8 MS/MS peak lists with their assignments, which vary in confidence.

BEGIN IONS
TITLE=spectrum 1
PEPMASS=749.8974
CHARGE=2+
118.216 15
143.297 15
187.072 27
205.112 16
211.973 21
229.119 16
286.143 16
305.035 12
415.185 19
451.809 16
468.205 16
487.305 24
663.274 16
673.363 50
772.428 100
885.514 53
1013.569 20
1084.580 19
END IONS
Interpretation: ADLDAQLVAD[Methyl]NIAR (tentative) / ADLDAQLVADNIAR[Methyl] (tentative)
Assigned peaks for the first candidate: b(2) = 187.072, internal-DL = 229.119, b(4) = 415.185, b(5)-18 = 468.205, y(6) = 673.363, y(7) = 772.428, y(8) = 885.514, y(9) = 1013.569

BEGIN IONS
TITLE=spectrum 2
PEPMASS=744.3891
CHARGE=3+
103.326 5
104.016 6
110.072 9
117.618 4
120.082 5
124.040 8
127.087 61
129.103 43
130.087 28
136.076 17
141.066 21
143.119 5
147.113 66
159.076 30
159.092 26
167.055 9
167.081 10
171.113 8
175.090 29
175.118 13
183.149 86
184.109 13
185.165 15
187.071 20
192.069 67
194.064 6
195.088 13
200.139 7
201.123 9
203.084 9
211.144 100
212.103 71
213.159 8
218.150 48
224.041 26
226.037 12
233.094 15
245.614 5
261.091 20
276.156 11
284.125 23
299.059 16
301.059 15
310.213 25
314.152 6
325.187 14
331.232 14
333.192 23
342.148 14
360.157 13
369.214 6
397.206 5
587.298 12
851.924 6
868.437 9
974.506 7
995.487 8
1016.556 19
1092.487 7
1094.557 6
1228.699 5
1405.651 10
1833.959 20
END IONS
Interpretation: GEPLVTLYANREN[Deamidated]VDEVIAK (tentative) / GEPLVTLYAN[Deamidated]RENVDEVIAK (speculative)
Assigned peaks for the first candidate: y(1)-18 = 129.103, y(1)-17 = 130.087, Imm-Y = 136.076, y(1) = 147.113, a(2) = 159.076, b(2) = 187.071, y(2)-18 = 200.139, y(2)-17 = 201.123, y(2) = 218.150, b(3) = 284.125, internal-PLV = 310.213, y(3) = 331.232, a(4) = 369.214, b(4) = 397.206, y(10)^2 = 587.298, y(15)^2 = 868.437, y(17)^2 = 974.506

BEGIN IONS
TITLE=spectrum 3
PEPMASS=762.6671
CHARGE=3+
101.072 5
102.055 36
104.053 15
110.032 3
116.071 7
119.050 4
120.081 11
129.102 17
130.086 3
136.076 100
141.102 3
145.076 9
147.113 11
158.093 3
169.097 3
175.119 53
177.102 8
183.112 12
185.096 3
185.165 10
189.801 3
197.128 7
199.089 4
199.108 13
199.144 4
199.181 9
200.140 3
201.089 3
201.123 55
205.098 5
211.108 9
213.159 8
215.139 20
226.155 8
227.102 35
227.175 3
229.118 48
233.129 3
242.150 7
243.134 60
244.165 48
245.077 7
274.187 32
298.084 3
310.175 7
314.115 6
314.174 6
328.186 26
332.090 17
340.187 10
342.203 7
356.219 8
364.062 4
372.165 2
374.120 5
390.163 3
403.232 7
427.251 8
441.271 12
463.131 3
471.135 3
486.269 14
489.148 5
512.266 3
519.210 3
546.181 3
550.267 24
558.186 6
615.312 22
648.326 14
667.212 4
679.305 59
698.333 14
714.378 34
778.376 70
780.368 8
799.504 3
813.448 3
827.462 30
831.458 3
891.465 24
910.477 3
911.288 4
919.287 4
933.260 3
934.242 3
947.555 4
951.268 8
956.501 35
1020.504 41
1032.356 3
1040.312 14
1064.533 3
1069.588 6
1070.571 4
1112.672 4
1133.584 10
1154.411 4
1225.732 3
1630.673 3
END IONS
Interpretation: C[+71.0371]DM[+31.9898]VDDEELLELVEM[+15.9949]EVR (tentative)
Assigned peaks: Imm-E = 102.055, Imm-M = 104.053, y(1)-17 = 158.093, y(1) = 175.119, y(2) = 274.187, internal-ELV = 342.203, internal-ELL = 356.219, internal-DEE = 374.120, y(3) = 403.232, y(4)-64 = 486.269, internal-DDEE = 489.148, y(4) = 550.267, y(5)-64 = 615.312, b(5) = 667.212, y(5) = 679.305, y(6)-64 = 714.378, y(6) = 778.376, y(7)-64 = 827.462, y(7) = 891.465, b(7) = 911.288, y(8)-64 = 956.501, y(8) = 1020.504, b(8) = 1040.312, y(9)-64 = 1069.588, y(9) = 1133.584

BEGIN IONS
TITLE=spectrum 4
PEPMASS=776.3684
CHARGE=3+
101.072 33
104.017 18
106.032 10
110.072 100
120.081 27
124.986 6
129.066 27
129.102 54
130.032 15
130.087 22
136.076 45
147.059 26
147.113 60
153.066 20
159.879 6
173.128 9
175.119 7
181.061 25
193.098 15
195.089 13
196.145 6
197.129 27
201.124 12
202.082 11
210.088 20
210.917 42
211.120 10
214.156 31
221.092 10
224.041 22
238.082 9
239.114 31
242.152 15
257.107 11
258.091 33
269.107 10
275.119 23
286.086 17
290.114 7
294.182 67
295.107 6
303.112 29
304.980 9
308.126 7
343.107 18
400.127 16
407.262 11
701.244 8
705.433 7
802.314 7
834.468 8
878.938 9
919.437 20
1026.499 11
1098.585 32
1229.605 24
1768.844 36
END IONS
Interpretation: QC[+71.0371]GGC[+71.0371]QLQHMTYEGQLLFK at M+1 (good)
Assigned peaks: a(1) = 101.072, Imm-H = 110.072, Imm-F = 120.081, y(1)-18 = 129.102, y(1)-17 = 130.087, Imm-Y = 136.076, y(1) = 147.113, internal-QL-28 = 214.156, internal-QL = 242.152, internal-HM = 269.107, a(2) = 275.119, b(2)-17 = 286.086, y(2) = 294.182, b(2) = 303.112, b(3)-17 = 343.107, b(4)-17 = 400.127, y(3) = 407.262, b(6)-18 = 701.244, y(6) = 705.433, b(13)-18^2 = 802.314, y(7) = 834.468, y(9) = 1098.585, y(10) = 1229.605

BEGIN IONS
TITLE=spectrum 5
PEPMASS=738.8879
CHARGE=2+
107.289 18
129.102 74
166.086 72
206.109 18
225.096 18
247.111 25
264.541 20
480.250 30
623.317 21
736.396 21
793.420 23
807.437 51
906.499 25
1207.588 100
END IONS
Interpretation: GVIGDEVALE[Methyl]FGTR (tentative)
Assigned peaks: a(2) = 129.102, y(4) = 480.250, y(5) = 623.317, y(6) = 736.396, y(7) = 807.437, y(8) = 906.499, y(11) = 1207.588

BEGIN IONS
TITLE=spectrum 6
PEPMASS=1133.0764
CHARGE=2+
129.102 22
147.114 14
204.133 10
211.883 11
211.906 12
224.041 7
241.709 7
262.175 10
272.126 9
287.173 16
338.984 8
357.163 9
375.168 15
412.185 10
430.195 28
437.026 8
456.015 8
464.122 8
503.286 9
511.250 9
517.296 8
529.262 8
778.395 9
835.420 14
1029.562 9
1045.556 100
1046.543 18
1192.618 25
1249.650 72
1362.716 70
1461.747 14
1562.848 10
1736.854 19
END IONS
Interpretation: GTGVDVC[+71.0371]TVIGFPLGANTTE[+14.0157]TK (speculative)
Assigned peaks: y(1)-18 = 129.102, y(1) = 147.114, internal-GVD = 272.126, internal-VC[+71.0371]T-18 = 357.163, internal-VC[+71.0371]T = 375.168, b(5)-18 = 412.185, b(5) = 430.195, b(6)-18 = 511.250, b(6) = 529.262, y(7) = 778.395, y(8) = 835.420, y(10) = 1045.556, y(11) = 1192.618, y(12) = 1249.650, y(13) = 1362.716, y(15) = 1562.848

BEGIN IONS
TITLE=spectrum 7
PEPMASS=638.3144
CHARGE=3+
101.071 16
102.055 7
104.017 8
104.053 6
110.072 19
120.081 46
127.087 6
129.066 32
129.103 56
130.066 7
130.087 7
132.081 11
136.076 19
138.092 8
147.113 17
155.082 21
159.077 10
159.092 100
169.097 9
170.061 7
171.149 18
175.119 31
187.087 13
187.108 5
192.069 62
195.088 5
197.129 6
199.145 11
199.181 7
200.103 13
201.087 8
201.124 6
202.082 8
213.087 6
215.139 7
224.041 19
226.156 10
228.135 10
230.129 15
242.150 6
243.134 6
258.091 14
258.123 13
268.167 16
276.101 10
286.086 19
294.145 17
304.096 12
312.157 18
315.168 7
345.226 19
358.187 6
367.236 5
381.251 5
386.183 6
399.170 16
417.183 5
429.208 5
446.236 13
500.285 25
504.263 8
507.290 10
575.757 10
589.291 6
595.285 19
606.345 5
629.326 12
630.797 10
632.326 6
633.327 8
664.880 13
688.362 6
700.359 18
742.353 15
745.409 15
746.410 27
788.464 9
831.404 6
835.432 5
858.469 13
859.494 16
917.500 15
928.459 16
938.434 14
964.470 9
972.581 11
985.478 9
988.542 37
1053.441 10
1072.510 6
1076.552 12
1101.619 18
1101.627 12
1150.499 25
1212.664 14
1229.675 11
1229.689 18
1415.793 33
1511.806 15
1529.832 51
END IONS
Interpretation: GHTDIAFVSGPMAEPIN[Deamidated]R (good)
Chemical formula: C83H129N23O27S
Assigned peaks: Imm-E = 102.055, Imm-M = 104.053, Imm-H = 110.072, Imm-F = 120.081, y(1) = 175.119, b(2) = 195.088, y(5)^2 = 315.168, y(4) = 500.285, b(6) = 595.285, y(5) = 629.326, y(6) = 700.359, b(7) = 742.353, y(7) = 831.404, b(9) = 928.459, b(10) = 985.478, y(10) = 1072.510

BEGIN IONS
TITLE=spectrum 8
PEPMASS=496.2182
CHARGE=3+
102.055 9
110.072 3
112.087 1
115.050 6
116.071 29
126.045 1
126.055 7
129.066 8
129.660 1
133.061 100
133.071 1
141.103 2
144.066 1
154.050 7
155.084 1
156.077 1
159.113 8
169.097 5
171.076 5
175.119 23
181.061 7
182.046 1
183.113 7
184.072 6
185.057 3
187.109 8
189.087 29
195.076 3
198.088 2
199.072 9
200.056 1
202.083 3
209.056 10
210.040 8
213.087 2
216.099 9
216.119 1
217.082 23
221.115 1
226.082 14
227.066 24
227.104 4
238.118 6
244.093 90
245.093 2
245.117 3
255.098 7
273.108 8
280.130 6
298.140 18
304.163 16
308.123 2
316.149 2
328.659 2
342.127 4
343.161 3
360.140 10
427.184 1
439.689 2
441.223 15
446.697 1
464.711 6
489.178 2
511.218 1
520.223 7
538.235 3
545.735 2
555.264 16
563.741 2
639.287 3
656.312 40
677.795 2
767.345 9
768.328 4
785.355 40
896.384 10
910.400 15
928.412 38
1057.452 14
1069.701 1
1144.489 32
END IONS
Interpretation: DQVSEE[Methyl]ETNHER (good)
Chemical formula: C58H91N19O27
Assigned peaks: Imm-E = 102.055, Imm-H = 110.072, Imm-R-17 = 112.087, internal-VS-28 = 159.113, internal-VS-18 = 169.097, y(1) = 175.119, internal-VS = 187.109, internal-SE-28 = 189.087, internal-SE-18 = 199.072, a(2) = 216.099, internal-SE = 217.082, y(3)^2 = 221.115, b(2)-18 = 226.082, b(2)-17 = 227.066, b(2) = 244.093, internal-EE[Methyl]-18 = 255.098, internal-EE[Methyl] = 273.108, internal-VSE-18 = 298.140, y(2) = 304.163, internal-VSE = 316.149, y(5)^2 = 328.659, b(3) = 343.161, internal-SEE[Methyl] = 360.140, y(3) = 441.223, y(7)^2 = 464.711, y(8)-18^2 = 520.223, y(4)-17 = 538.235, y(4) = 555.264, y(9)-18^2 = 563.741, y(5)-17 = 639.287, y(5) = 656.312, y(11)-17^2 = 677.795, y(6)-18 = 767.345, y(6)-17 = 768.328, y(6) = 785.355, y(7)-18 = 910.400, y(7) = 928.412, y(8) = 1057.452, y(9) = 1144.489

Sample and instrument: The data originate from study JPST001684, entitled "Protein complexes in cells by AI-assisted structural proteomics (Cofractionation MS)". The sample originates from Bacillus subtilis subsp. subtilis str. 168. The proteins underwent trypsin digestion. What were the spectra measured on? Q Exactive.